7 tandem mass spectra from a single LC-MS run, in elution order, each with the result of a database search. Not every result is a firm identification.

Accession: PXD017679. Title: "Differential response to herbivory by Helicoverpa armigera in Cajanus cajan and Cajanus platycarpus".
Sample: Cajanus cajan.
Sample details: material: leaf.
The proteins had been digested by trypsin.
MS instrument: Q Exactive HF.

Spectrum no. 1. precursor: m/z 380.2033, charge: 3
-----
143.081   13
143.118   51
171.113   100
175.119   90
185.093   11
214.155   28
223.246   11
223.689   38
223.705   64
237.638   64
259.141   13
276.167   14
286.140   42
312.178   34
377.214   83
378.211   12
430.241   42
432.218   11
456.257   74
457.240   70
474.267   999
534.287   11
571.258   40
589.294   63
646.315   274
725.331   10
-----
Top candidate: LGAYM(+15.99)LEGLR
Estimated confidence: 35%
Alternative assignments: -
Peaks accounted for: 175.119 y_1 +R, 474.267 y_4 +EGL, 237.638 y_4(2+), 171.113 b_2 +LG, 456.257 y_4-H2O, 457.240 y_4-NH3, 143.118 a_2, 214.155 a_3
Likely co-fragmented peptide: LGDPTTR/2 at m/z 380.20, with 276.167 y_2, 286.140 b_3, 377.214 y_3, 589.294 y_5, 646.315 y_6

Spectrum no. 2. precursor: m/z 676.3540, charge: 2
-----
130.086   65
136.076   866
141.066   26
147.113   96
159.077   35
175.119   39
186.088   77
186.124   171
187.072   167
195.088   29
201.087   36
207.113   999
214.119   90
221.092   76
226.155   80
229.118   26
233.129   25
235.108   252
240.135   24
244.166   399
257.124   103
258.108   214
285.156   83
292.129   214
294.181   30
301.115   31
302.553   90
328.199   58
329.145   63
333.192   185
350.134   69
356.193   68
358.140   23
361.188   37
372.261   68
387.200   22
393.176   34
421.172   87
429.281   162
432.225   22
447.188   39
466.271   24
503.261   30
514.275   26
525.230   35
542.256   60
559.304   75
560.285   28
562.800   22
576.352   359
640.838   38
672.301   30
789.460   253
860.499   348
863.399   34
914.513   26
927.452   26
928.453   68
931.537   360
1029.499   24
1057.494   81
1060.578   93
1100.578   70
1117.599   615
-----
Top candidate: no reliable match

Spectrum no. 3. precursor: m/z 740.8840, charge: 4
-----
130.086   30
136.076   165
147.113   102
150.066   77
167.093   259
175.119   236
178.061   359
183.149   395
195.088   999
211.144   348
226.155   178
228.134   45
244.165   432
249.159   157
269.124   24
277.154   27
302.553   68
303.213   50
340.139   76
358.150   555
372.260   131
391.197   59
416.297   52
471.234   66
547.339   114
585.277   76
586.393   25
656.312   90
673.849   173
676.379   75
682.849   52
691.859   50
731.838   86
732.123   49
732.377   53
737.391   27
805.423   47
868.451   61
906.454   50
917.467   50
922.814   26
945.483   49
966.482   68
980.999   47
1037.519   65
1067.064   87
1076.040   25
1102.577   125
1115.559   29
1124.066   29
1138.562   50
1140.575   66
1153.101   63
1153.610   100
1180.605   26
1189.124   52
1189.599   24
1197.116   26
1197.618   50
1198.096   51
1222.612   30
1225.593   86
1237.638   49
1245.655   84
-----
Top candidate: no confident match

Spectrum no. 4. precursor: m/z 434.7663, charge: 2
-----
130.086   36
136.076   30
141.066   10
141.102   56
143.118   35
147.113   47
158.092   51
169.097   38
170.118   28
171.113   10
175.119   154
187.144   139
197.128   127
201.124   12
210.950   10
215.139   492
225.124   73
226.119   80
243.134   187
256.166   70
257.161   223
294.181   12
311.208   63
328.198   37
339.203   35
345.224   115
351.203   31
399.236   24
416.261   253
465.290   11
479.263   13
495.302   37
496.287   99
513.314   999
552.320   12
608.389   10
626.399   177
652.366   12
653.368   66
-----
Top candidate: ELLPAGIR
Estimated confidence: 90%
Alternative assignments: -
PTMs: none
Theoretical neutral mass: 867.5178 Da
Precursor mass error: +0.3 ppm
Bonds covered: 5 of 7
Stretches of unproven order: E1-L2, G6-I7
Peaks accounted for: 175.119 y_1 +R, 345.224 y_3 +GI, 416.261 y_4 +A, 513.314 y_5 +P, 257.161 y_5(2+), 626.399 y_6 +L, 243.134 b_2 +EL, 158.092 y_1-NH3, 328.198 y_3-NH3, 399.236 y_4-NH3, 496.287 y_5-NH3, 225.124 b_2-H2O, 215.139 a_2, 141.102 internal PA-CO, 143.118 internal GI-CO, 169.097 internal PA, 171.113 internal GI, 226.119 internal PAG, 339.203 internal LPAG

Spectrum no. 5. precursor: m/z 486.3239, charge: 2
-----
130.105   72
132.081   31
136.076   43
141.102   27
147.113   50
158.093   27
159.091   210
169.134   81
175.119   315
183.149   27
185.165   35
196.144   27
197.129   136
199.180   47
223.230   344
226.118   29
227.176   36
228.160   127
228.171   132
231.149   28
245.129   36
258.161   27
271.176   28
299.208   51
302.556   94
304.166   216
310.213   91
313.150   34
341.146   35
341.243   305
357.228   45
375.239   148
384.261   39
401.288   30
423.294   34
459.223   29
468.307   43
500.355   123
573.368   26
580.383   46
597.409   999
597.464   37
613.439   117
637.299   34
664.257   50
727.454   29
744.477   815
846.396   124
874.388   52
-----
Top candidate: VKFPVLLR
Estimated confidence: 90%
Alternative assignments: -
PTMs: none
Theoretical neutral mass: 970.6328 Da
Precursor mass error: +0.5 ppm
Bonds covered: 5 of 7
Stretches of unproven order: V1-K2
Peaks accounted for: 175.119 y_1 +R, 401.288 y_3 +LL, 500.355 y_4 +V, 597.409 y_5 +P, 299.208 y_5(2+), 744.477 y_6 +F, 228.171 b_2 +VK, 375.239 b_3 +F, 158.093 y_1-NH3, 271.176 y_2-NH3, 384.261 y_3-NH3, 580.383 y_5-NH3, 727.454 y_6-NH3, 357.228 b_3-H2O, 169.134 internal PV-CO, 197.129 internal PV, 199.180 internal LL-CO, 227.176 internal LL, 245.129 internal FP, 310.213 internal PVL, 423.294 internal PVLL

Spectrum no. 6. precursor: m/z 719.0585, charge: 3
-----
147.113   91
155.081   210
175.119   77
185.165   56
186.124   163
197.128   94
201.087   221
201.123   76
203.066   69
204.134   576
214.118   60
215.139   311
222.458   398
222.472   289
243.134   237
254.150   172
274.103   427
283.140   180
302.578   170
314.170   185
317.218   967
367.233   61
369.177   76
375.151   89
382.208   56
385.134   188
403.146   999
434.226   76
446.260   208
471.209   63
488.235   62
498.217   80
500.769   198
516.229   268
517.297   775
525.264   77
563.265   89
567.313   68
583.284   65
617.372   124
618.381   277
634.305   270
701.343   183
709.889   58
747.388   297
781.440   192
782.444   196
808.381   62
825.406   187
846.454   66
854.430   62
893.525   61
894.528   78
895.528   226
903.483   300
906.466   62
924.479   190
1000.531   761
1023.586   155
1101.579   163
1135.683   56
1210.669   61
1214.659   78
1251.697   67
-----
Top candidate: none found

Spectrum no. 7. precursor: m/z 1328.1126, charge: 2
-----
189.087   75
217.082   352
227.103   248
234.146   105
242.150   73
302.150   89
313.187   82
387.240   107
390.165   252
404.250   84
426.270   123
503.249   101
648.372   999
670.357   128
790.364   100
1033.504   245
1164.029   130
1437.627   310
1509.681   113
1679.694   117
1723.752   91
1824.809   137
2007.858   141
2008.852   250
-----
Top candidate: no reliable match